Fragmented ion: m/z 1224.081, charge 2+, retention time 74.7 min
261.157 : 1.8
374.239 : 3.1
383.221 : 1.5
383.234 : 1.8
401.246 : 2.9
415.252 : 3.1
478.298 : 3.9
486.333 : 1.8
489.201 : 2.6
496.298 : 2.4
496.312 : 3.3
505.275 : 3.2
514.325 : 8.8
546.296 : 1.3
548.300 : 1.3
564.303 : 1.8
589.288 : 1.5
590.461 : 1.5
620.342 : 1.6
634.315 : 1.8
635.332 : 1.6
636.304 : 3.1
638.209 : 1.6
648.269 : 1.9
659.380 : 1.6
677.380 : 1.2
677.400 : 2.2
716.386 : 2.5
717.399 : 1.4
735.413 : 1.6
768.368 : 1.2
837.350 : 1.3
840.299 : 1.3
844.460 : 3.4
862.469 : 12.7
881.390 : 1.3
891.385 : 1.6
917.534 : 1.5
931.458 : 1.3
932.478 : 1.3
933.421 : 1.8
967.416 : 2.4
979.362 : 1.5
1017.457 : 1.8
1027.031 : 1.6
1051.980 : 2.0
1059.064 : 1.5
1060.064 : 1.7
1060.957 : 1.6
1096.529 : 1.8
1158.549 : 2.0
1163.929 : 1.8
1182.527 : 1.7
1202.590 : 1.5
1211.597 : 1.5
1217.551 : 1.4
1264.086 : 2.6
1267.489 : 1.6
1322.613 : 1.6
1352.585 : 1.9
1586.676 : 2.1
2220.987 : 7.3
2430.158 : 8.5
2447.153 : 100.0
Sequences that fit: {"IITSVYGQSFDENLDMEMINK": "very high"}
Modifications: none; Formula: C106H167N25O37S2; Theoretical neutral mass: 2446.1396 Da; Share of listed intensity explained: 66%; Bond coverage: 10 of 20; Protein match: starch synthase (SAMN05444388_10816, A0A1M5R6K8)
Peaks accounted for: y(2) at 261.157; y(3) at 374.239; b(4) at 415.252; int. LDME at 489.201; b(5)-H2O at 496.312; y(4) at 505.275; b(5) at 514.325; y(5) at 634.315; b(6)-H2O at 659.380; b(6) at 677.380; b(7)-H2O at 716.386; b(8)-H2O at 844.460; b(8) at 862.469; b(9)-NH3 at 932.478; y(16)^2+ at 967.416; y(20)-H2O^2+ at 1158.549; b(11) at 1211.597; b(12)-H2O at 1322.613; y(19) at 2220.987; prec at 2447.153

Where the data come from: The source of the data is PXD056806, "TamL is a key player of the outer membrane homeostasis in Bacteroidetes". Organism of origin: Flavobacterium johnsoniae. Sample details: medium: CYE medium. Enzyme used for proteolysis: trypsin. Spectra were acquired on timsTOF Pro.